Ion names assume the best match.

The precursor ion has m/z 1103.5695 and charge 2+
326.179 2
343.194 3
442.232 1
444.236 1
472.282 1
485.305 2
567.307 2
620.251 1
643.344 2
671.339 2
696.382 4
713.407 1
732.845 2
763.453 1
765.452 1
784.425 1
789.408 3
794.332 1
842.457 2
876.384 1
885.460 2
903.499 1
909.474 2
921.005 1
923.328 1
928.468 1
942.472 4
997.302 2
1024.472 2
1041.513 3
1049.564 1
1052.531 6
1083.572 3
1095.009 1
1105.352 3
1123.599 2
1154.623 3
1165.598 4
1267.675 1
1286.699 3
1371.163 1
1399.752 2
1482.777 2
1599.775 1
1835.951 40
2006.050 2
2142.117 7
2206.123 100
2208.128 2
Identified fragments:
y7	765.452
y10	1052.531
y11	1165.598
y17	1835.951
y19	2006.050
b6	567.307
b9	942.472
b10	1041.513
b11	1154.623
b16	1599.775
y17-H2O^2+	909.474
prec	2206.123
Putative peptide: AEGIPVEM[Oxidation]VVIGDDSAFTVLK
Estimated probability: 0.90
Chemical formula: C98H160N22O33S
Theoretical neutral mass: 2205.1239 Da
Backbone bonds with an ion: 8 of 20
Order not shown by the fragments: A1-E2, G3-I4, P5-V6, E7-V9, G12-D14, S15-A16, F17-K21

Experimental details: Material from Homo sapiens was analysed. Biopsies lysed in HEN buffer with NBF-Cl; persulfidated proteins enriched (dimedone-based switch) or total proteome after methanol/chloroform precipitation; trypsin digestion, HLB desalting; nanoLC C18 gradient, timsTOF Pro 2 PASEF DDA; PEAKS Online. Experimental condition: material: esophageal biopsy. Protease used: trypsin. Run on timsTOF Pro 2.